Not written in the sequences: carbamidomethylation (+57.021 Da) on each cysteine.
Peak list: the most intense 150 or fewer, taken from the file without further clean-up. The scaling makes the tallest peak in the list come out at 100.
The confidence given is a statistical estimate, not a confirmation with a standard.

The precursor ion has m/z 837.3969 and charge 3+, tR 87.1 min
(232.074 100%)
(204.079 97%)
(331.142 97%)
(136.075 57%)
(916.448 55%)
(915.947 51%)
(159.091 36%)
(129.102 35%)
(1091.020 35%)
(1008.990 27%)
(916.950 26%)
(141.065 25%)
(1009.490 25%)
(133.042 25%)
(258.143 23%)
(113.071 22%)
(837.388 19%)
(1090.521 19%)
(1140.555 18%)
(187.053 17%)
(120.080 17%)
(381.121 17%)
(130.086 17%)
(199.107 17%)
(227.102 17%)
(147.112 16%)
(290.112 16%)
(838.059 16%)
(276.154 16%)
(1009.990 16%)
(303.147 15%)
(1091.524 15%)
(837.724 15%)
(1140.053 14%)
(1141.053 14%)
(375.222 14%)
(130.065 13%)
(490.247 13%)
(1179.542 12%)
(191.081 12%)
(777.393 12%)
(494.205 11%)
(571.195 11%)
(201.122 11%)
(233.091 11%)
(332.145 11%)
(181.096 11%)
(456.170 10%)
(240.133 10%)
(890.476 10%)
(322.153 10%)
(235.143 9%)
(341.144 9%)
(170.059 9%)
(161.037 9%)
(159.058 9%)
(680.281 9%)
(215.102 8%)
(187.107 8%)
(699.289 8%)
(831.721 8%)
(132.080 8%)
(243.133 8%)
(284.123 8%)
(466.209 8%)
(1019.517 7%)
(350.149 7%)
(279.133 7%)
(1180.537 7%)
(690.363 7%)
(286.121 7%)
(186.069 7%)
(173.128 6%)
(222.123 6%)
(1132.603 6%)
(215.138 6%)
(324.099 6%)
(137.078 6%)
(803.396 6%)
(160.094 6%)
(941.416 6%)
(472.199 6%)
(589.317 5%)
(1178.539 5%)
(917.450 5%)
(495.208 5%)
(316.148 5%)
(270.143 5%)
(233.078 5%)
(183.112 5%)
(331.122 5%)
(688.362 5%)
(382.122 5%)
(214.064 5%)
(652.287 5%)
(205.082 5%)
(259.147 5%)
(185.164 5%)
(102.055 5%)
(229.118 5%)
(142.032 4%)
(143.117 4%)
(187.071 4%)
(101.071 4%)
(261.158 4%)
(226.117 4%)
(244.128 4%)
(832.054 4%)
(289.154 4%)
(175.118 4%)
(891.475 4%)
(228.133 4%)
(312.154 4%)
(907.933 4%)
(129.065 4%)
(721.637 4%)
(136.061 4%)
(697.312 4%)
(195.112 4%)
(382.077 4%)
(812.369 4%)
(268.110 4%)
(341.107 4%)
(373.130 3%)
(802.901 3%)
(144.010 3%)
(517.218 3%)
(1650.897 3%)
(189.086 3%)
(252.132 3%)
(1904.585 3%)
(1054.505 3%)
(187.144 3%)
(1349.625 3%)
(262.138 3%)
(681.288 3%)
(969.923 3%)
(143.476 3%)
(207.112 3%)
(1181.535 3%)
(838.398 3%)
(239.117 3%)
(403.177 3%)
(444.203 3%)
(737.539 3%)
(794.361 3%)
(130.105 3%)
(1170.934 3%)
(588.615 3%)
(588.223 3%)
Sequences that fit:
- CAVYWPENDDKLELSTVDVEK | confident
Mods: only the fixed ones
Chemical formula: C110H168N26O39S
Calculated mass: 2509.1683 Da
Explained intensity: 73%
Bonds covered: 16 of 20
Protein: Bm6683 (Bm6683, A0A0H5SJU6)
Position in protein: 126-146
Order not fixed by the main ion series: C1-A2, P6-E7, N8-D9, D10-K11
Ions assigned: b2 (232.074) | a2 (204.079) | b3 (331.142) | imm(Y) (136.075) | y16^2 M+1 (916.448) | y16^2 (915.947) | imm(W) (159.091) | y1-H2O (129.102) | y18^2 M+1 (1091.020) | y17^2 (1008.990) | y16^2 M+2 (916.950) | y17^2 M+1 (1009.490) | a1 (133.042) | y2-H2O (258.143) | parent^3 (837.388) | y18^2 (1090.521) | y19^2 M+1 (1140.555) | y1-NH3 (130.086) | internal-PE-CO (199.107) | internal-PE (227.102) | y1 (147.112) | parent^3 M+2 (838.059) | y2 (276.154) | y17^2 M+2 (1009.990) | a3 (303.147) | y18^2 M+2 (1091.524) | parent^3 M+1 (837.724) | y19^2 (1140.053) | y19^2 M+2 (1141.053) | y3 (375.222) | y4 (490.247) | y7 (777.393) | b4 (494.205) | internal-PENDD (571.195) | internal-LS (201.122) | b3 M+1 (332.145) | internal-PEND (456.170) | y8 (890.476) | internal-YW-CO (322.153) | internal-PEN (341.144) | b5 (680.281) | internal-VD (215.102) | internal-VD-CO (187.107) | internal-PENDDK (699.289) | parent-NH3^3 (831.721) | internal-LE (243.133) | a4 (466.209) | y9 (1019.517) | internal-YW (350.149) | y6 (690.363) | internal-LS-CO (173.128) | y10 (1132.603) | internal-LE-CO (215.138) | imm(Y) M+1 (137.078) | y14^2 M+1 (803.396) | imm(W) M+1 (160.094) | y5 (589.317) | y16^2 M+3 (917.450) | b4 M+1 (495.208) | internal-TVD (316.148) | b2 M+1 (233.078) | internal-LS-H2O (183.112) | y12^2 (688.362) | b2-H2O (214.064) | a5 (652.287) | a2 M+1 (205.082) | y2-H2O M+1 (259.147) | imm(E) (102.055) | internal-VE (229.118) | internal-DK (244.128) | parent-NH3^3 M+1 (832.054) | y8 M+1 (891.475) | y14^2 (802.901) | internal-ST (189.086) | b5 M+1 (681.288) | parent^3 M+3 (838.398) | internal-STVD (403.177) | y1-H2O M+1 (130.105)

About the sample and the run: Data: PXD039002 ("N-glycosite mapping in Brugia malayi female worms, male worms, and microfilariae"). Sample species: Brugia malayi. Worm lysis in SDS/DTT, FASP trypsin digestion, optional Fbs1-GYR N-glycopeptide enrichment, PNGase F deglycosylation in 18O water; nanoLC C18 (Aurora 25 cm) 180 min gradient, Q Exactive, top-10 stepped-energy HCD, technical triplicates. Sample details: material: microfilariae; time: microfilariae; treatment: PNGase F deglycosylation in 18O water; extract: total tryptic peptides (no enrichment). Digestion enzyme: trypsin. MS2 spectra: HCD, acquired on Q Exactive.